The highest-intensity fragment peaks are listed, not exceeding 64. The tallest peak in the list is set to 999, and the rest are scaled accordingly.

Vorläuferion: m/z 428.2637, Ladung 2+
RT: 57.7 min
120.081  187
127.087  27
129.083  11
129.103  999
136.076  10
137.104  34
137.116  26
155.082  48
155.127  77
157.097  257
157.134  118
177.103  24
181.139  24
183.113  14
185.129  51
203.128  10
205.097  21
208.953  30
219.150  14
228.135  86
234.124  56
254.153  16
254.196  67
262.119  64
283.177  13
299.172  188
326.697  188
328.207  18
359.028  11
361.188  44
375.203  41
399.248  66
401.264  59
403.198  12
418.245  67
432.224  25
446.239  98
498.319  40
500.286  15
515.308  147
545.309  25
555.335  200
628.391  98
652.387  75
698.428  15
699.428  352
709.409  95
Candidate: GVAINFVK[+8.0142] 99%
Modifications: a heavy SILAC label on K8
Molecular formula: C34[13C]6H66N8[15N]2O10
Calculated monoisotopic mass: 854.5105 Da
Precursor mass error: +2.7 ppm
Species: Homo sapiens
Peaks accounted for:
120.081  187 (F immonium)
127.087  27 (unknown)
129.083  11 (unknown)
129.103  999 (a2)
136.076  10 (unknown)
137.104  34 (unknown)
137.116  26 (y1-H2O)
155.082  48 (unknown)
155.127  77 (y1)
157.097  257 (b2)
157.134  118 (int(AI-CO))
177.103  24 (unknown)
181.139  24 (unknown)
183.113  14 (unknown)
185.129  51 (int(AI))
203.128  10 (unknown)
205.097  21 (unknown)
208.953  30 (unknown)
219.150  14 (unknown)
228.135  86 (b3)
234.124  56 (int(NF-CO))
254.153  16 (unknown)
254.196  67 (y2)
262.119  64 (int(NF))
283.177  13 (unknown)
299.172  188 (int(AIN))
326.697  188 (unknown)
328.207  18 (unknown)
359.028  11 (unknown)
361.188  44 (int(NFV))
375.203  41 (int(INF))
399.248  66 (unknown)
401.264  59 (y3)
403.198  12 (unknown)
418.245  67 (unknown)
432.224  25 (unknown)
446.239  98 (int(AINF))
498.319  40 (unknown)
500.286  15 (unknown)
515.308  147 (y4)
545.309  25 (unknown)
555.335  200 (unknown)
628.391  98 (y5)
652.387  75 (unknown)
698.428  15 (unknown)
699.428  352 (y6)
709.409  95 (unknown)

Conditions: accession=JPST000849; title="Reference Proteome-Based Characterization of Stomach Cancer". The sample was obtained from Homo sapiens. Conditions of this sample: strain: MKN-45; material: cells; health: stomach cancer; fraction: fraction 7. Protein cleavage by trypsin. Instrument used: Q Exactive. Fragmentation used: HCD.